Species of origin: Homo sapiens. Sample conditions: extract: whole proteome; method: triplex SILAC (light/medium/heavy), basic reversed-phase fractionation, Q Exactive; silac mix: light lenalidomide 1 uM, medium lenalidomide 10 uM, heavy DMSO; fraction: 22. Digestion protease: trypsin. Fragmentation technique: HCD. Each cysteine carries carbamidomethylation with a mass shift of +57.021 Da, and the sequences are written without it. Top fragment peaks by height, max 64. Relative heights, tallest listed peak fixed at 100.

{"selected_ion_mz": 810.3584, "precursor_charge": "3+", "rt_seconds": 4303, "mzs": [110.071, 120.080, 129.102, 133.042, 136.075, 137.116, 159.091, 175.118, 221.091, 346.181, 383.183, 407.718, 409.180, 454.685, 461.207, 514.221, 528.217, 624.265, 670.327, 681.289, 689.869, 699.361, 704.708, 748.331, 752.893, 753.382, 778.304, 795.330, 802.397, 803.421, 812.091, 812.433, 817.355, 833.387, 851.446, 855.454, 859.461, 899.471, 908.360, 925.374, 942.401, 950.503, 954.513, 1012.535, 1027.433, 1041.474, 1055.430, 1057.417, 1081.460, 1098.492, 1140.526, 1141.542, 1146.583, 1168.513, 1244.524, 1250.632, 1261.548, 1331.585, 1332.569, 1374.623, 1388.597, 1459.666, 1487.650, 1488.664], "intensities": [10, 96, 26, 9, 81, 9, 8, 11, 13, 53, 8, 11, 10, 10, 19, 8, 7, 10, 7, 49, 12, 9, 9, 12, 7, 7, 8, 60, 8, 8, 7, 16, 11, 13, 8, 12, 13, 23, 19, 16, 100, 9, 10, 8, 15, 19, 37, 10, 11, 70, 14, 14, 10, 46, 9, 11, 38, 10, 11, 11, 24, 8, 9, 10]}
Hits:
1. FRSENNCFLYGVFNGYDGNR: 99%
Formula: C107H149N31O33S
Calculated mass: 2428.0655 Da
Mass error: -5.0 ppm
From protein: TGF-beta-activated kinase 1 and MAP3K7-binding protein 1 (TAB1, Q15750)
Protein positions: 56-75
Neutral mass: 2428.053 Da
Order not shown by the fragments: F1-N6, G18-N19
Assigned peaks: 942.401 y8, 120.080 imm F, 136.075 imm Y, 1098.492 y10, 795.330 y7, 346.181 y3, 681.289 y6, 1168.513 b9, 1261.548 y11, 1055.430 b8, 1388.597 b11, 1041.474 y9, 461.207 y4, 908.360 b7, 925.374 y8-NH3, 1027.433 a8, 221.091 int. YG, 748.331 b6, 1374.623 y12, 1081.460 y10-NH3, 175.118 y1, 624.265 y5, 454.685 b7²⁺, 1488.664 b12 iso1, 1331.585 b10, 133.042 imm C(cam), 1487.650 b12, 1244.524 y11-NH3, 1459.666 a12, 778.304 y7-NH3, 528.217 b8²⁺